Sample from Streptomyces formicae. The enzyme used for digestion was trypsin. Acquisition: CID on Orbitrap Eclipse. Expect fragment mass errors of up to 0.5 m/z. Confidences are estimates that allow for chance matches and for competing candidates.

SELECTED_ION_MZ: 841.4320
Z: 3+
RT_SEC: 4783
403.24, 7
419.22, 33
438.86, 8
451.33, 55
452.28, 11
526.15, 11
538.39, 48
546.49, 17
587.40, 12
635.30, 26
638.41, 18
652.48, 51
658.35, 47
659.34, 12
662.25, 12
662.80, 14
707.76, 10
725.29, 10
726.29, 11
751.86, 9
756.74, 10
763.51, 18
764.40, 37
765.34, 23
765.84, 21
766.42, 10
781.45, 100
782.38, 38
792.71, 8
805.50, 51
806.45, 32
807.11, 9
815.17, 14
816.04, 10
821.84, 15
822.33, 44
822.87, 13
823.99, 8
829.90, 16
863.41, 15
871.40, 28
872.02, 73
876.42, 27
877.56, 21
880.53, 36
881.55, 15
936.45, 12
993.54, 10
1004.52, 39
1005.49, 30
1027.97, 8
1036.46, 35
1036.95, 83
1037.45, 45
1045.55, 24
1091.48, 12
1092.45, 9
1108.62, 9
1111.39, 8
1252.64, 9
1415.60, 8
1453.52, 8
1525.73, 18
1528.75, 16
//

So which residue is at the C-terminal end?
K = lysine.

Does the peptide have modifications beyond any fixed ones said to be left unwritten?
Yes, it has a TMTpro tag on the N-terminus, carbamidomethylation on C9 and a TMTpro tag on K17.

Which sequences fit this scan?
[TMTpro]-NPAAFAQSC[Carbamidomethyl]YDLVENSK[TMTpro] (99%)

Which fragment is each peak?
[(403.24, "b5++"), (419.22, "b1"), (438.86, "b6++"), (451.33, "y1"), (452.28, "y1 isotope"), (538.39, "y2"), (546.49, "b8++"), (587.40, "b3"), (652.48, "y3"), (658.35, "b4"), (659.34, "b4 isotope"), (763.51, "y4-H2O"), (764.40, "y4-NH3"), (765.84, "b11++"), (781.45, "y4"), (782.38, "y4 isotope"), (805.50, "b5"), (806.45, "b5 isotope"), (822.33, "b12++"), (871.40, "b13++"), (876.42, "b6"), (880.53, "y5"), (881.55, "y5 isotope"), (936.45, "b14++"), (993.54, "y6"), (1004.52, "b7"), (1005.49, "b7 isotope"), (1036.95, "b16++"), (1108.62, "y7")]

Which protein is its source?
chitinase (KY5_1172, A0A291Q350), residues 163 to 179.

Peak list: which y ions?
y1, y2, y3, y4, y5, y6 and y7.

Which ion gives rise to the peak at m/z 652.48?
At m/z 652.48: y3, corresponding to the last 3 residues (NSK), charge 1+.

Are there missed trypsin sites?
None.